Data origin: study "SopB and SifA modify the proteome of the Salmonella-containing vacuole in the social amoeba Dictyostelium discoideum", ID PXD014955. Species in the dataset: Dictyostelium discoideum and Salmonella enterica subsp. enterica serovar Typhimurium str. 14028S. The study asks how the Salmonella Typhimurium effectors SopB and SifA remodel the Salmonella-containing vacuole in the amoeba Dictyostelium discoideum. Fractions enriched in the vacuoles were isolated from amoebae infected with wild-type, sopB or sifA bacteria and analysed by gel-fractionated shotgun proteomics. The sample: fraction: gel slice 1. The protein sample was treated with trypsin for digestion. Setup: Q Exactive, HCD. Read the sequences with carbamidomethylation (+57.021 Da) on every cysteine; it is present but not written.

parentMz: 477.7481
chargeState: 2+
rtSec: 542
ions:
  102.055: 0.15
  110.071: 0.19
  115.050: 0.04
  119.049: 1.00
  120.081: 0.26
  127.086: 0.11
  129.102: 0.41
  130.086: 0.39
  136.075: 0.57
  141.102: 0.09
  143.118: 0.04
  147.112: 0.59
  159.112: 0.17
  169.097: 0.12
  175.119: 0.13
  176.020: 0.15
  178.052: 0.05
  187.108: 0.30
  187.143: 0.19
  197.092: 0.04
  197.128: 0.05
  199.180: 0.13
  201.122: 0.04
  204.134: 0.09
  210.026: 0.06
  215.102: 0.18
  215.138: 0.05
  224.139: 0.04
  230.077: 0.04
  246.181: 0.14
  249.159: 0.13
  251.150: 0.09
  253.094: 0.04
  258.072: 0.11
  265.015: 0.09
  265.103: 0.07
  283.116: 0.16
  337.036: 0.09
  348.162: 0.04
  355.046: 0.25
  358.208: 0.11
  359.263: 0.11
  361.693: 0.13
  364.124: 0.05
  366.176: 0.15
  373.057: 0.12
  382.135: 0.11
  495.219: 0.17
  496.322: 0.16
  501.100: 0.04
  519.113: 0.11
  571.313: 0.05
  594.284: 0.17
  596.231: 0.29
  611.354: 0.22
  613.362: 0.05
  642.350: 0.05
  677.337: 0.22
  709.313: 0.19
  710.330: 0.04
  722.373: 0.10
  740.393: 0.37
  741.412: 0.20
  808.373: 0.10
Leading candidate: (fo)-SVEDHLVK
Certainty: low
Other candidates: S(fo)VEDHLVK (very low)
The fragments leave the site open.
Protein: Talin-A (talA, P0CE95); Protein positions: 1294-1301; Protein's organism: Dictyostelium discoideum
Peaks accounted for for the leading candidate: Imm-E at 102.055 | Imm-H at 110.071 | y1-H2O at 129.102 | y1-NH3 at 130.086 | y1 at 147.112 | a2 at 187.108 | b2-H2O at 197.092 | b2 at 215.102 | y2 at 246.181 | y3 at 359.263 | y6-H2O^2 at 361.693 | int EDH-H2O at 364.124 | int DHL at 366.176 | int EDH at 382.135 | int EDHL at 495.219 | y4 at 496.322 | b5 at 596.231 | y5 at 611.354 | b6 at 709.313 | y6-H2O at 722.373 | y6 at 740.393 | b7 at 808.373